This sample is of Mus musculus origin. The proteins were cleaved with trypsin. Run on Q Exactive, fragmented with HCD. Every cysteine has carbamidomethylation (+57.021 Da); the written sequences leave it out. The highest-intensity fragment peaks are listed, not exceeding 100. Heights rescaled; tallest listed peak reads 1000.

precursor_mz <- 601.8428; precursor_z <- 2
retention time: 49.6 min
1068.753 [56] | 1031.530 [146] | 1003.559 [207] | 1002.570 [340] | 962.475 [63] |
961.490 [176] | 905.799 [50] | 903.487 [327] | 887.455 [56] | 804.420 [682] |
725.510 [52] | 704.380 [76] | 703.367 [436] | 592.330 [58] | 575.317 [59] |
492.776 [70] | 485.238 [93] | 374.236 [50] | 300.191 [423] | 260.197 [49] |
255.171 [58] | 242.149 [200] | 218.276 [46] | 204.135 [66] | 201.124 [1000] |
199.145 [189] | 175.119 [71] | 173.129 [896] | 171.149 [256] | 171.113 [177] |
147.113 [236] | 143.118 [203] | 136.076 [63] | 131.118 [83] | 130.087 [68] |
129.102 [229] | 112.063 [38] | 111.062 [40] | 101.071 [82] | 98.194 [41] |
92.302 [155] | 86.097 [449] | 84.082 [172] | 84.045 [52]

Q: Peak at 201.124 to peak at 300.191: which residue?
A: The separation is 99.067, consistent with valine (V) at residue mass 99.068.

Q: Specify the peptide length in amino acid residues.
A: Residue count: 13.

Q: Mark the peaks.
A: {"y1 +K": 147.11, "y2 +G": 204.14, "y4 +GI": 374.24, "y6 +NS": 575.32, "y8 +GA": 703.37, "y9 +T": 804.42, "y10 +V": 903.49, "y11 +V": 1002.57, "b2 +TV": 201.12, "b3 +V": 300.19, "y1-H2O": 129.10, "y1-NH3": 130.09, "y11-H2O++": 492.78, "a2": 173.13, "int. GI-CO": 143.12, "int. GI": 171.11, "int. VV-CO": 171.15, "int. VV": 199.15, "imm K-NH3": 84.08, "imm L/I": 86.10}

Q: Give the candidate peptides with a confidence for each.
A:
#1 TVVVTGANSGIGK | near certain

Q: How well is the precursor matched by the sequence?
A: Expected m/z 601.8406; deviation +3.7 ppm.

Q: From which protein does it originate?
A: Dehydrogenase/reductase SDR family member 13 (Dhrs13, Q5SS80), residues 38 to 50.

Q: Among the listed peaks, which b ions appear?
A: b2 and b3.

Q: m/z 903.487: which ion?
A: The peak at m/z 903.487 is y10: the last 10 residues (VTGANSGIGK), charge 1+.